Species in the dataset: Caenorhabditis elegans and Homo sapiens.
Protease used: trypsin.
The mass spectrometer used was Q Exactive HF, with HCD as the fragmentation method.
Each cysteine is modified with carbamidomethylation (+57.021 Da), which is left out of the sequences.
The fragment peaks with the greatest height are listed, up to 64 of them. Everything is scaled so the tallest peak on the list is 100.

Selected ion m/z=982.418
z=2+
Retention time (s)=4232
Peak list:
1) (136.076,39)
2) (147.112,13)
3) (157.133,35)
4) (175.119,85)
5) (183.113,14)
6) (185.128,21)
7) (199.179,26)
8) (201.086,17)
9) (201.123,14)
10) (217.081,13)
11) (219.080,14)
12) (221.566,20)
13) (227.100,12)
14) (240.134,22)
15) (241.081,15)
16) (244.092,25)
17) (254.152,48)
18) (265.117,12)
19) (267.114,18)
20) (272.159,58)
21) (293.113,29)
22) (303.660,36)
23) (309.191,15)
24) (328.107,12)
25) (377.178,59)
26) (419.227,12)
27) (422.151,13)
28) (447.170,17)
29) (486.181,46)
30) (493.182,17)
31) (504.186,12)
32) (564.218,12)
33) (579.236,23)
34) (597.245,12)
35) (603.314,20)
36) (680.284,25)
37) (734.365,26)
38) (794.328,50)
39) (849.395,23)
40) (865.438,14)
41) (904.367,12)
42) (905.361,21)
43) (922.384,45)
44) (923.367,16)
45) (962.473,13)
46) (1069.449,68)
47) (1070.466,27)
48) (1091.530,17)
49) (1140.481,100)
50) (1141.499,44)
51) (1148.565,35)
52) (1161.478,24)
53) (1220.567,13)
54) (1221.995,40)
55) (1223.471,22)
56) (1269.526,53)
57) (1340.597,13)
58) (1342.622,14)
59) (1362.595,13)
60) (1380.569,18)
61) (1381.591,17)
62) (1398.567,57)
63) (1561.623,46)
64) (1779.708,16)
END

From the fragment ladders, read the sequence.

A neutral mass of 1962.821 Da follows from the precursor at m/z 982.418 with charge 2+.

The y series is read from the C-terminus and starts from water plus a proton (19.018):
y1 175.119: +156.101 = R
y3 377.178: +202.059 = a mass that would fit A + M, or D + S
y5 579.236: +202.058 = a mass that would fit A + M, or D + S
y6 680.284: +101.048 = T
y7 794.328: +114.044 = N
y8 922.384: +128.056 = Q
y9 1069.449: +147.065 = F
y10 1140.481: +71.032 = A
y11 1269.526: +129.045 = E
y12 1398.567: +129.041 = E
y13 1561.623: +163.056 = Y
y15 1779.708: +218.085 = a mass that would fit A + M(+15.99), or M + S
Intact peptide (MH+) less the final y ion: 184.12 = a mass that would fit A + L/I

Beginning at a proton (1.007), read the b ions from the N-terminus:
b2 185.128: +184.121 = a mass that would fit A + L/I
b3 272.159: +87.031 = S

From b 272.159, y 1561.623 and the neutral mass: 131.05 = M

Result: <gap 184.121>SMYEEAFQNT<gap 202.058><gap 202.059>R, incomplete where a mass is shown.

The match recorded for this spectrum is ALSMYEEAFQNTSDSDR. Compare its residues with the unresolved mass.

184.121: AL, 184.121 by calculation
202.058: SD, 202.059 by calculation
202.059: SD, 202.059 by calculation
Total: 1962.827 Da calculated, 1962.821 Da from the precursor.

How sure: 0.99
Peaks accounted for: immonium Y 136.08; a2 157.13; y1 175.12; int(LS-H2O) 183.11; b2 185.13; int(EA) 201.09; int(LS) 201.12; int(SM) 219.08; b3-H2O 254.15; int(YE-CO) 265.12; b3 272.16; int(YE) 293.11; y3 377.18; y5 579.24; y6 680.28; y7 794.33; y8-H2O 904.37; y8-NH3 905.36; y8 922.38; y9 1069.45; y10 1140.48; y11 1269.53; y12-H2O 1380.57; y12 1398.57; y13 1561.62; y15 1779.71